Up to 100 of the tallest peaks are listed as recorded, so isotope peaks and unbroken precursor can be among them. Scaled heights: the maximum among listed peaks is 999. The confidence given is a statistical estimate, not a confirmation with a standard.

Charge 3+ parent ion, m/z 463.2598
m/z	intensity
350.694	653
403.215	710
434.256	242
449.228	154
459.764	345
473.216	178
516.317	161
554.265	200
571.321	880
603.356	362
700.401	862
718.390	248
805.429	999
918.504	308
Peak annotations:
434.256,y4
571.321,y5
718.390,y6
805.429,y7
403.215,y7++
918.504,y8
459.764,y8++
350.694,y6-H2O++
473.216,internal-SFHT
ID: EVQLISFHTVSK
Probability correct: 0.90
Alternative assignments: none found
Modified residues: none
Formula: C63H102N16O19
Calculated monoisotopic mass: 1386.7507 Da
Matched intensity: 72%
Stretches of unproven order: E1-L4, T9-K12

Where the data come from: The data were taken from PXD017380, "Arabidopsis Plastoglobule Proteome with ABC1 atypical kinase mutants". Source organism: Arabidopsis thaliana. Sample details: strain: Col-0; time: 2.5 weeks growth; medium: soil, 16 hour photoperiod. Proteins were subjected to digestion with trypsin. The instrument was Q Exactive.